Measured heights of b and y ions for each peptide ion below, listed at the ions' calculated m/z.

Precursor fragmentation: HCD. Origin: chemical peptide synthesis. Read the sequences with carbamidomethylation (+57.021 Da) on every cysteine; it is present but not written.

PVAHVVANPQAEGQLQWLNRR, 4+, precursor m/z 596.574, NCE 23
- 252.650 (3%) b(5)++
- 268.166 (1%) b(3)
- 302.184 (5%) b(6)++
- 337.703 (5%) b(7)++
- 372.717 (2%) y(5)++
- 394.724 (16%) b(8)++
- 405.224 (4%) b(4)
- 443.251 (3%) b(9)++
- 457.581 (1%) y(11)+++
- 493.288 (3%) y(7)++
- 504.293 (6%) b(5)
- 507.280 (9%) b(10)++
- 532.618 (100%) y(13)+++
- 542.799 (4%) b(11)++
- 557.317 (1%) y(8)++
- 570.633 (4%) y(14)+++
- 585.828 (12%) y(9)++
- 594.312 (1%) y(15)+++
- 603.361 (4%) b(6)
- 607.320 (1%) b(12)++
- 650.349 (15%) y(10)++
- 674.398 (7%) b(7)
- 685.868 (49%) y(11)++
- 706.043 (1%) y(18)+++
- 729.723 (1%) y(19)+++
- 749.897 (8%) y(12)++
- 788.441 (32%) b(8)
- 798.424 (29%) y(13)++
- 855.445 (3%) y(14)++
- 890.964 (4%) y(15)++
- 940.498 (1%) y(16)++

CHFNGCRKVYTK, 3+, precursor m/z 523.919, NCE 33
- 147.113 (39%) y(1)
- 248.160 (21%) y(2)
- 298.097 (69%) b(2)
- 445.165 (9%) b(3)
- 563.295 (28%) y(9)++
- 580.266 (15%) b(9)++
- 636.830 (100%) y(10)++
- 661.798 (13%) b(10)++
- 705.359 (18%) y(11)++
- 712.322 (20%) b(11)++

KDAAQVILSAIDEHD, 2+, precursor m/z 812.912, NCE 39
- 134.045 (3%) y(1)
- 244.129 (20%) b(2)
- 271.104 (100%) y(2)
- 315.166 (20%) b(3)
- 386.203 (8%) b(4)
- 400.146 (24%) y(3)
- 499.287 (1%) b(10)++
- 514.262 (10%) b(5)
- 515.173 (28%) y(4)
- 613.330 (20%) b(6)
- 613.343 (20%) b(12)++
- 628.257 (11%) y(5)
- 699.294 (7%) y(6)
- 726.414 (10%) b(7)
- 786.326 (14%) y(7)
- 839.499 (3%) b(8)
- 899.411 (10%) y(8)
- 926.531 (1%) b(9)
- 997.568 (2%) b(10)
- 1012.495 (9%) y(9)
- 1111.563 (3%) y(10)

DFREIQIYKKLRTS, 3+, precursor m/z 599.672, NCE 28
- 106.050 (4%) y(1)
- 302.692 (11%) y(5)++
- 331.169 (4%) b(5)++
- 363.199 (10%) y(3)
- 366.740 (22%) y(6)++
- 395.198 (28%) b(6)++
- 419.204 (4%) b(3)
- 448.272 (30%) y(7)++
- 451.740 (5%) b(7)++
- 476.283 (39%) y(4)
- 504.814 (9%) y(8)++
- 548.246 (7%) b(4)
- 568.843 (4%) y(9)++
- 604.378 (100%) y(5)
- 625.385 (8%) y(10)++
- 661.330 (25%) b(5)
- 689.906 (5%) y(11)++
- 717.909 (4%) b(11)++
- 732.473 (61%) y(6)
- 789.389 (49%) b(6)
- 895.536 (35%) y(7)
- 902.473 (42%) b(7)
- 1008.620 (8%) y(8)
- 1065.536 (19%) b(8)
- 1193.631 (3%) b(9)

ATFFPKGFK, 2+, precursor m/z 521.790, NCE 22
- 147.113 (12%) y(1)
- 173.092 (44%) b(2)
- 320.160 (16%) b(3)
- 351.203 (6%) y(3)
- 362.213 (5%) y(6)++
- 435.747 (100%) y(7)++
- 467.229 (7%) b(4)
- 479.298 (2%) y(4)
- 486.271 (47%) y(8)++
- 576.350 (69%) y(5)
- 723.419 (56%) y(6)
- 870.487 (71%) y(7)
- 896.466 (16%) b(8)
- 971.535 (4%) y(8)

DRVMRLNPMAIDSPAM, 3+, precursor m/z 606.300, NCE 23
- 150.058 (30%) y(1)
- 221.095 (1%) y(2)
- 318.148 (29%) y(3)
- 405.180 (3%) y(4)
- 443.240 (1%) b(7)++
- 520.207 (1%) y(5)
- 557.286 (2%) b(9)++
- 592.805 (5%) b(10)++
- 633.291 (1%) y(6)
- 649.347 (8%) b(11)++
- 658.345 (1%) b(5)
- 706.860 (21%) b(12)++
- 750.377 (100%) b(13)++
- 798.903 (1%) b(14)++
- 834.421 (71%) b(15)++

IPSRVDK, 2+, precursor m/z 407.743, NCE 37
- 147.113 (100%) y(1)
- 211.144 (2%) b(2)
- 351.201 (21%) y(6)++
- 604.341 (20%) y(5)
- 701.394 (39%) y(6)

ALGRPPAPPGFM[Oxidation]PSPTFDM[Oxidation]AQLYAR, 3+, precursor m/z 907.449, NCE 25
- 175.119 (5%) y(1)
- 185.128 (5%) b(2)
- 246.156 (8%) y(2)
- 380.727 (9%) b(8)++
- 398.251 (23%) b(4)
- 409.219 (12%) y(3)
- 429.253 (3%) b(9)++
- 457.764 (5%) b(10)++
- 495.304 (1%) b(5)
- 522.303 (8%) y(4)
- 531.298 (47%) b(11)++
- 565.769 (2%) y(9)++
- 592.357 (1%) b(6)
- 604.816 (100%) b(12)++
- 650.362 (6%) y(5)
- 653.342 (4%) b(13)++
- 663.394 (75%) b(7)
- 664.819 (70%) y(11)++
- 696.858 (35%) b(14)++
- 708.335 (5%) y(12)++
- 721.399 (5%) y(6)
- 745.385 (1%) b(15)++
- 756.861 (73%) y(13)++
- 760.446 (7%) b(8)
- 795.909 (4%) b(16)++
- 830.379 (13%) y(14)++
- 868.435 (7%) y(7)
- 869.443 (6%) b(17)++
- 914.521 (9%) b(10)
- 926.956 (1%) b(18)++
- 980.950 (2%) y(17)++
- 983.461 (12%) y(8)
- 1029.477 (27%) y(18)++
- 1035.992 (2%) b(20)++
- 1061.589 (22%) b(11)
- 1100.022 (2%) b(21)++
- 1130.530 (12%) y(9)
- 1156.564 (2%) b(22)++
- 1162.048 (6%) y(21)++
- 1208.625 (50%) b(12)
- 1231.578 (4%) y(10)
- 1238.095 (2%) b(23)++
- 1268.609 (3%) y(23)++
- 1328.630 (60%) y(11)
- 1392.709 (12%) b(14)
- 1415.662 (5%) y(12)
- 1512.715 (42%) y(13)
- 1659.750 (1%) y(14)

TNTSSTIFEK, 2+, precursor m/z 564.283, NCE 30
- 147.113 (15%) y(1)
- 216.098 (75%) b(2)
- 276.155 (15%) y(2)
- 317.146 (13%) b(3)
- 404.178 (1%) b(4)
- 423.224 (45%) y(3)
- 456.737 (1%) y(8)++
- 536.308 (14%) y(4)
- 637.356 (16%) y(5)
- 724.388 (51%) y(6)
- 811.420 (71%) y(7)
- 912.467 (100%) y(8)
- 1026.510 (6%) y(9)